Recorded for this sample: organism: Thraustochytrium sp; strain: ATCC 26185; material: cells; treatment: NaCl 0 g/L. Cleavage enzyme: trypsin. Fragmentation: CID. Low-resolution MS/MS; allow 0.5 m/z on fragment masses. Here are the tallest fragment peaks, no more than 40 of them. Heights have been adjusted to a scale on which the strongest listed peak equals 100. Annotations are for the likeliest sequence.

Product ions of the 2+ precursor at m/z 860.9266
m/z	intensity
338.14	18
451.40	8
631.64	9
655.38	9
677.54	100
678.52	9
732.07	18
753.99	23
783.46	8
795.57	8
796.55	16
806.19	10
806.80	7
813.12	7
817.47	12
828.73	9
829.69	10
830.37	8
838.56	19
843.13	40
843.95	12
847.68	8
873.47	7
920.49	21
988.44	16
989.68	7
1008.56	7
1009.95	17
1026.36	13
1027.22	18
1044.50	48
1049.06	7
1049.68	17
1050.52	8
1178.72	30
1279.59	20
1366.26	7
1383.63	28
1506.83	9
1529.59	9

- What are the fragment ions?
  y2 +YR (338.14), y3 +I (451.40), y5 +PE (677.54), y6 +E (806.19), y7 +N (920.49), y8 +E (1049.68), y9 +E (1178.72), y10 +T (1279.59), y12 +NL (1506.83), y12++ (753.99), b9 (1044.50), b12 +PEI (1383.63), b6-NH3 (655.38), b7-H2O (783.46), b9-H2O (1026.36), b13-NH3 (1529.59), y5 isotope (678.52), y8 isotope (1050.52)

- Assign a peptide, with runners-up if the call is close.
  TINLTEENEPEIYR
Estimated confidence: 99%
Next best: none found

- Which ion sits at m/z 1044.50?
  The signal at m/z 1044.50 corresponds to b9, namely the first 9 residues (TINLTEENE), charge 1+.